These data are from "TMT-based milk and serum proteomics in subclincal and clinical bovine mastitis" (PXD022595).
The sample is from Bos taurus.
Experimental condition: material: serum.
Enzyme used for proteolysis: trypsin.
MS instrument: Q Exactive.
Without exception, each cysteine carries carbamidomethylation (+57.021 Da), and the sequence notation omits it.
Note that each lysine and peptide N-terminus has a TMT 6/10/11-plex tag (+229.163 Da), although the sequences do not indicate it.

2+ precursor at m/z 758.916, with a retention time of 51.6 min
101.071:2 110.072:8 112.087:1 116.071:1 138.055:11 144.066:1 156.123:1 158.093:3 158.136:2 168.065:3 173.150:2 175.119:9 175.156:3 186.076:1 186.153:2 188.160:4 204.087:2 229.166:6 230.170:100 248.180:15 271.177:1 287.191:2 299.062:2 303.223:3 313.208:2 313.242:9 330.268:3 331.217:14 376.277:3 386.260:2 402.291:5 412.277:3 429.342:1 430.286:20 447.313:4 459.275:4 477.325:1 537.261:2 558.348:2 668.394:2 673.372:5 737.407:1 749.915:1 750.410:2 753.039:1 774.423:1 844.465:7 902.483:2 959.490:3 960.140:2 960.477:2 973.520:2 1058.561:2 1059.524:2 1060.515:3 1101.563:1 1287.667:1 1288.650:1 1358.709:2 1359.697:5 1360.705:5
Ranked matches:
* TQVDTQAQQLR: very strong, 99%
Modifications: only the fixed ones
Formula: C60[13C]4H110N19[15N]O22
Matched intensity: 53%
Backbone bonds with an ion: 9 of 10
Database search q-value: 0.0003
Protein: Apolipoprotein A-IV (APOA4, Q32PJ2)
Protein positions: 144-154
Observed mass: 1515.817 Da
Peak identities: 175.119: y1+ +R; 844.465: y7+; 959.490: y8+ +D; 1058.561: y9+ +V; 331.217: b1+ +T; 459.275: b2+ +Q; 558.348: b3+ +V; 673.372: b4+ +D; 774.423: b5+ +T; 902.483: b6+ +Q; 973.520: b7+ +A; 1101.563: b8+ +Q; 158.093: y1-NH3+; 271.177: y2-NH3+; 303.223: a1+; 749.915: precursor-H2O++; 750.410: precursor-NH3++; 101.071: imm. Q; 112.087: imm. R-NH3; 230.170: tag ion